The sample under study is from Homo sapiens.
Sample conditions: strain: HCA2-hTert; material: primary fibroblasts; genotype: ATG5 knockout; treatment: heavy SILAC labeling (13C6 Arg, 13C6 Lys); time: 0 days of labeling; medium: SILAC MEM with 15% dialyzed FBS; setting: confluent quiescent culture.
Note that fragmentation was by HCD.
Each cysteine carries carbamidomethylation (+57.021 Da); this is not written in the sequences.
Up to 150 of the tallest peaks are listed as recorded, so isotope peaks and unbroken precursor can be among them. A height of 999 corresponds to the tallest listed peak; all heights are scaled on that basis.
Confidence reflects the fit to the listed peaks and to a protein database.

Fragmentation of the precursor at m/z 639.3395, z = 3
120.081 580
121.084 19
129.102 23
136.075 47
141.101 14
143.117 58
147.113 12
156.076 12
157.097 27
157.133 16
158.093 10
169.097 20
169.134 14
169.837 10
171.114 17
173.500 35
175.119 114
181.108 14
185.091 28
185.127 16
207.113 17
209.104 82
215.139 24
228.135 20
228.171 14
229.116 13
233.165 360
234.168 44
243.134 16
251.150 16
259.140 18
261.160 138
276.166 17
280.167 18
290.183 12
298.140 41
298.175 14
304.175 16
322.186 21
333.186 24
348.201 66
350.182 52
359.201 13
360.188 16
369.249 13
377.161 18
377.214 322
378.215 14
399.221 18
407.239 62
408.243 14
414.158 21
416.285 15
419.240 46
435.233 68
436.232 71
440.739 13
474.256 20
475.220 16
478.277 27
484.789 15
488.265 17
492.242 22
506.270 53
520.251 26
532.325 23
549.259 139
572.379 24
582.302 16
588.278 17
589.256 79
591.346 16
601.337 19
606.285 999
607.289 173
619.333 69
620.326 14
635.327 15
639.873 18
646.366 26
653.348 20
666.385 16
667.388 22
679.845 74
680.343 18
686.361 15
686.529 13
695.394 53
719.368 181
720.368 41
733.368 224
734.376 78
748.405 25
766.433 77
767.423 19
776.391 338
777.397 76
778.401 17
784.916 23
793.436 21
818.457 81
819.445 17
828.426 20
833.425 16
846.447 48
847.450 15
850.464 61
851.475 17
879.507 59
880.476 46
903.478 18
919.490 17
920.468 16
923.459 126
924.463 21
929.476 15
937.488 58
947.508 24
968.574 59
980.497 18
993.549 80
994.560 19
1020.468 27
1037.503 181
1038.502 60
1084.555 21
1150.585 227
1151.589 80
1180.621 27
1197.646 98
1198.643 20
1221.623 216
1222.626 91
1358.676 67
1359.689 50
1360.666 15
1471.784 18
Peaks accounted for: 606.285 y6, 120.081 immonium F, 233.165 a2, 776.391 y8, 377.214 y3, 1150.585 y11, 1221.623 y12, 1037.503 y10, 719.368 y7, 607.289 y6+i, 549.259 y5, 261.160 b2, 923.459 y9, 175.119 y1, 1197.646 b11, 1222.626 y12+i, 209.104 internal-HA, 993.549 b9, 1151.589 y11+i, 589.256 y6-NH3, 777.397 y8+i, 679.845 y13²⁺, 436.232 internal-HALN, 435.233 internal-SPLH, 1358.676 y13, 348.201 b6²⁺, 1038.502 y10+i, 879.507 b8, 143.117 internal-GI-CO, 695.394 b6, 1359.689 y13+i, 419.240 internal-PLHA, 234.168 a2+i, 720.368 y7+i, 185.091 internal-SP, 157.097 internal-SP-CO, 1020.468 y10-NH3, 1180.621 b11-NH3, 646.366 internal-PLHALN, 532.325 internal-PLHAL, 784.916 y15²⁺, 667.388 a6, 492.242 y4, 924.463 y9+i, 322.186 internal-LHA, 228.135 internal-LN, 1198.643 b11+i, 828.426 y16²⁺, 121.084 immonium F+i, 994.560 b9+i, 280.167 internal-SPL-H2O, 259.140 y2-NH3, 680.343 y13²⁺+i, 276.166 y2, 588.278 y6-H2O, 171.114 internal-GI, 778.401 y8+2i, 157.133 internal-AL-CO, 360.188 y7²⁺, 251.150 internal-LH, 475.220 y4-NH3, 185.127 internal-AL, 378.215 y3+i, 181.108 internal-HA-CO, 298.175 internal-SPL, 359.201 y3-H2O, 158.093 y1-NH3
Top candidate: LFSPLHALNFGIGGDTTR (confident)
Elemental formula: C87H134N24O25
Backbone bonds with an ion: 15 of 17
Protein match: Platelet-activating factor acetylhydrolase IB subunit alpha2 (PAFAH1B2, P68402)
Residues: 62-79
Protein's organism: Homo sapiens
Measured neutral mass: 1914.997 Da
Order not fixed by the main ion series: L1-F2, P4-L5